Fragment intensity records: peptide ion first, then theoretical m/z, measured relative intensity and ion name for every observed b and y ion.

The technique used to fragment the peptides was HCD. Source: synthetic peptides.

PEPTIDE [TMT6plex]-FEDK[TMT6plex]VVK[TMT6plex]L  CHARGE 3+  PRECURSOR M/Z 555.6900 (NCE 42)
132.1019 [3] (y_1)
245.1835 [3] (y_2^2)
377.2386 [27] (b_1)
489.3598 [52] (y_2)
489.7867 [27] (b_4^2)
506.2812 [30] (b_2)
522.8809 [78] (y_5^2)
539.3209 [37] (b_5^2)
580.3943 [22] (y_6^2)
588.4282 [46] (y_3)
588.8551 [35] (b_6^2)
621.3082 [100] (b_3)
644.9156 [28] (y_7^2)
687.4966 [21] (y_4)
978.5660 [4] (b_4)
1176.7029 [3] (b_6)

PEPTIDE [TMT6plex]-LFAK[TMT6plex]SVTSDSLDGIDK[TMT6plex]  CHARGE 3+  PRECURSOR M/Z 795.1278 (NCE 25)
376.2757 [25] (y_1)
661.4082 [50] (y_4)
704.4160 [50] (b_9^2)
804.4741 [25] (b_11^2)
861.9875 [100] (b_12^2)
976.5513 [25] (y_7)
1004.5538 [50] (b_15^2)

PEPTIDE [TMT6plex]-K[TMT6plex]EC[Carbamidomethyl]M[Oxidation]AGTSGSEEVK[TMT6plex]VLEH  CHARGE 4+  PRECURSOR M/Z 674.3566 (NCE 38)
156.0768 [100] (y_1)
285.1194 [14] (y_2)
294.2177 [2] (b_1^2)
358.7390 [7] (b_2^2)
398.2034 [7] (y_3)
427.7685 [1] (y_5^2)
438.7543 [8] (b_3^2)
477.3027 [2] (y_6^2)
497.2718 [4] (y_4)
512.2720 [4] (b_4^2)
547.7906 [3] (b_5^2)
576.3013 [5] (b_6^2)
587.4281 [2] (b_1)
626.8251 [7] (b_7^2)
670.3411 [5] (b_8^2)
698.8519 [7] (b_9^2)
716.4707 [2] (b_2)
733.3848 [22] (b_14^3)
742.3679 [6] (b_10^2)
766.4077 [8] (b_15^3)
804.1024 [3] (b_16^3)
806.8892 [5] (b_11^2)
847.1166 [3] (b_17^3)
854.5297 [4] (y_5)
871.4105 [7] (b_12^2)
920.9447 [1] (b_13^2)

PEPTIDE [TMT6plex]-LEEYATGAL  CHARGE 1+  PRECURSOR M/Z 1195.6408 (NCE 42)
132.1019 [2] (y_1)
203.1390 [2] (y_2)
343.2543 [69] (b_1)
472.2969 [100] (b_2)
601.3395 [90] (b_3)
764.4028 [23] (b_4)
835.4399 [8] (b_5)
936.4876 [2] (b_6)

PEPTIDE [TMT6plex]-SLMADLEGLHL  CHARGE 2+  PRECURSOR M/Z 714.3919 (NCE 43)
269.1608 [63] (y_2)
317.2022 [21] (b_1)
382.2449 [2] (y_3)
430.2863 [27] (b_2)
439.2664 [3] (y_4)
561.3268 [30] (b_3)
568.3090 [1] (y_5)
632.3639 [17] (b_4)
681.3930 [1] (y_6)
747.3909 [100] (b_5)
860.4749 [22] (b_6)
989.5175 [18] (b_7)
1046.5389 [34] (b_8)
1159.6230 [3] (b_9)

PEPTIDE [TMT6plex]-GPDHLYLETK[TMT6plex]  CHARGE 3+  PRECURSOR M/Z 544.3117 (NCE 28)
318.6688 [93] (b_4^2)
360.2287 [1] (y_4^2)
375.2108 [100] (b_5^2)
376.2757 [18] (y_1)
441.7603 [1] (y_5^2)
456.7425 [77] (b_6^2)
477.3234 [38] (y_2)
499.2714 [22] (b_3)
513.2845 [25] (b_7^2)
566.8318 [1] (y_7^2)
577.8058 [20] (b_8^2)
606.3660 [50] (y_3)
628.3297 [3] (b_9^2)
636.3303 [32] (b_4)
719.4501 [41] (y_4)
749.4144 [7] (b_5)
882.5134 [29] (y_5)
912.4777 [2] (b_6)
995.5975 [3] (y_6)

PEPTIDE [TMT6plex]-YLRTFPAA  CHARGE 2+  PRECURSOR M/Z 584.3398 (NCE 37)
258.1448 [100] (y_3)
382.2368 [20] (b_4^2)
393.2336 [31] (b_1)
405.2133 [6] (y_4)
455.7710 [24] (b_5^2)
504.2974 [35] (b_6^2)
506.3176 [20] (b_2)
539.8160 [28] (b_7^2)
775.4461 [20] (y_7)
910.5348 [7] (b_5)

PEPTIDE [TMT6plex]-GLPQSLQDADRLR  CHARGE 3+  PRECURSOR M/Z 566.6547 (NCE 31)
175.1190 [26] (y_1)
222.6557 [100] (y_3^2)
280.1692 [2] (y_4^2)
287.1917 [4] (b_1)
288.2030 [6] (y_2)
315.6877 [74] (y_5^2)
373.2012 [6] (y_6^2)
400.2757 [38] (b_2)
437.2305 [4] (y_7^2)
444.3041 [5] (y_3)
493.7725 [4] (y_8^2)
537.2885 [5] (y_9^2)
625.3871 [17] (b_4)
630.3682 [5] (y_5)
649.8442 [22] (y_11^2)
705.8806 [20] (b_11^2)
706.3862 [16] (y_12^2)
712.4191 [28] (b_5)
745.3951 [5] (y_6)
762.4226 [18] (b_12^2)
825.5032 [10] (b_6)
873.4537 [5] (y_7)
953.5618 [3] (b_7)
986.5378 [1] (y_8)
1068.5887 [21] (b_8)
1073.5698 [1] (y_9)
1254.6527 [25] (b_10)

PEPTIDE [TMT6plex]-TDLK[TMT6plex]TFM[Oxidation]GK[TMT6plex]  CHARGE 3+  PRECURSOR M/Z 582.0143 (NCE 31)
331.2179 [18] (b_1)
376.2757 [18] (y_1)
433.2972 [27] (y_2)
446.2448 [100] (b_2)
458.7970 [36] (b_4^2)
509.3209 [36] (b_5^2)
559.3289 [18] (b_3)
580.3326 [18] (y_3)
582.8551 [45] (b_6^2)
593.3569 [18] (y_6^2)
649.8990 [82] (y_7^2)
656.3728 [9] (b_7^2)
707.4124 [18] (y_8^2)
727.4010 [9] (y_4)
828.4487 [9] (y_5)

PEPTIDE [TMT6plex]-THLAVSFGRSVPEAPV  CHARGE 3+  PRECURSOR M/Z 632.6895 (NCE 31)
215.1390 [100] (y_2)
286.1761 [7] (y_3)
291.1841 [6] (b_3^2)
326.7026 [12] (b_4^2)
331.2179 [3] (b_1)
376.2368 [3] (b_5^2)
419.7528 [2] (b_6^2)
468.2768 [9] (b_2)
512.2715 [3] (y_5)
581.3608 [4] (b_3)
599.8483 [3] (b_9^2)
643.3644 [6] (b_10^2)
652.3979 [4] (b_4)
692.8986 [22] (b_11^2)
741.4249 [1] (b_12^2)
751.4664 [4] (b_5)
805.9462 [83] (b_13^2)
841.4648 [77] (b_14^2)
911.4945 [1] (y_9)
1058.5629 [1] (y_10)
1145.5950 [3] (y_11)

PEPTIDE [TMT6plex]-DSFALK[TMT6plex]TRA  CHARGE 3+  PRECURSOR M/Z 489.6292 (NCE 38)
246.1561 [8] (y_2)
345.1971 [55] (b_1)
347.2037 [12] (y_3)
409.2765 [10] (y_5^2)
432.2292 [58] (b_2)
444.7950 [10] (y_6^2)
518.3292 [11] (y_7^2)
560.8420 [100] (b_6^2)
561.8453 [97] (y_8^2)
579.2976 [72] (b_3)
611.3658 [38] (b_7^2)
650.3347 [100] (b_4)
704.4617 [5] (y_4)
763.4188 [22] (b_5)
817.5457 [5] (y_5)

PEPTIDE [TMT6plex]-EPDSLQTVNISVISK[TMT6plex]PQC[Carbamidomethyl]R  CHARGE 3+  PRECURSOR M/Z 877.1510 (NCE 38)
175.1190 [28] (y_1)
335.1496 [13] (y_2)
359.2128 [100] (b_1)
559.3211 [9] (y_7^2)
560.2609 [58] (y_4)
571.2925 [65] (b_3)
608.8553 [9] (y_8^2)
652.3713 [19] (y_9^2)
658.3245 [68] (b_4)
765.9348 [9] (y_11^2)
771.4086 [66] (b_5)
815.4691 [7] (y_12^2)
899.4672 [42] (b_6)
917.5189 [12] (y_5)
1000.5148 [27] (b_7)
1004.5508 [33] (y_6)
1099.5833 [12] (b_8)
1117.6349 [31] (y_7)
1136.1200 [19] (y_18^2)
1213.6262 [12] (b_9)
1216.7034 [14] (y_8)
1303.7354 [47] (y_9)
1530.8623 [23] (y_11)
1629.9308 [7] (y_12)

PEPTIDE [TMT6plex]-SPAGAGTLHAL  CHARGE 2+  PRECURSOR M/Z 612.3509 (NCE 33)
203.1390 [3] (y_2)
317.2022 [12] (b_1)
340.1979 [38] (y_3)
453.2820 [4] (y_4)
485.2921 [2] (b_3)
511.2850 [100] (b_9^2)
542.3136 [3] (b_4)
546.8036 [58] (b_10^2)
611.3511 [2] (y_6)
670.3721 [7] (b_6)
771.4199 [36] (b_7)
884.5039 [69] (b_8)
907.4996 [4] (y_10)
1021.5628 [1] (b_9)